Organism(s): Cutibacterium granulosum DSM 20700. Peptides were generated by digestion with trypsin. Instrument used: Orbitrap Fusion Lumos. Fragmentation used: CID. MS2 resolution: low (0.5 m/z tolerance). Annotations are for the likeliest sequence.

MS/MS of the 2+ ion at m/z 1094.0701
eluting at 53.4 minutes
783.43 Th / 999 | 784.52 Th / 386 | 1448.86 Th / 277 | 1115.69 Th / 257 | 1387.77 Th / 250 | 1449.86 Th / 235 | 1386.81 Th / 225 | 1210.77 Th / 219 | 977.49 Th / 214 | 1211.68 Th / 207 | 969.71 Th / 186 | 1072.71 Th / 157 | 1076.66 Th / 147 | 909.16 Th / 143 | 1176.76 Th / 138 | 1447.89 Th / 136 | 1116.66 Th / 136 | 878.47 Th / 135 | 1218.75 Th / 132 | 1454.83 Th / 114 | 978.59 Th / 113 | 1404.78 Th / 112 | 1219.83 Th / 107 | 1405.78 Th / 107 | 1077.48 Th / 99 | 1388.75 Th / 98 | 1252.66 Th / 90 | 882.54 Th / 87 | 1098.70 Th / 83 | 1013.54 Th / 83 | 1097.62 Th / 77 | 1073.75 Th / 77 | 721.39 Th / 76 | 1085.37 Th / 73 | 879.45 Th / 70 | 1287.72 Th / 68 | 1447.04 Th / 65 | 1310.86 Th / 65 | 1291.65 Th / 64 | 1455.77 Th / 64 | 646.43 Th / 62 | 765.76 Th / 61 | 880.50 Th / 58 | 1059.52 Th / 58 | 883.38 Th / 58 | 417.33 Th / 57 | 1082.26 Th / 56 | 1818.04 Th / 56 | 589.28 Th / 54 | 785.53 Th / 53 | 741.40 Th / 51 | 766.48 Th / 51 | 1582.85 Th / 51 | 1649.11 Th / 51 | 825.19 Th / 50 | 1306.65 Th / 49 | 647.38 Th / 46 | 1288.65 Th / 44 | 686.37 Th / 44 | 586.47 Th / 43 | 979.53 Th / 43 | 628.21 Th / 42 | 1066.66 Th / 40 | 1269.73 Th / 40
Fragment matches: y_5 at 589.28, y_6 at 686.37, y_7 at 783.43, y_8 at 882.54, y_9 at 969.71, y_10 at 1097.62, y_11 at 1210.77, b_5 at 628.21, b_6 at 741.40, b_7 at 878.47, b_8 at 977.49, b_10 at 1218.75, b_12 at 1404.78, y_7-17 at 766.48, y_12-18^2 at 646.43, b_9-18 at 1072.71, b_11-18 at 1287.72, b_12-18 at 1386.81, b_12-17 at 1387.77, y_7 13C at 784.52, b_7 13C at 879.45, y_8 13C at 883.38, b_8 13C at 978.59, b_9-18 13C at 1073.75, y_11 13C at 1211.68, b_10 13C at 1219.83, b_12-17 13C at 1388.75, b_12 13C at 1405.78
Likeliest peptide: SYYVDIHVIQSVPPSNVNR
Confidence: 0.99
Monoisotopic mass: 2186.1120 Da; Precursor mass error: +6.2 ppm; Backbone bonds with an ion: 10 of 18; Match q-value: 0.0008; Taxon: Cutibacterium granulosum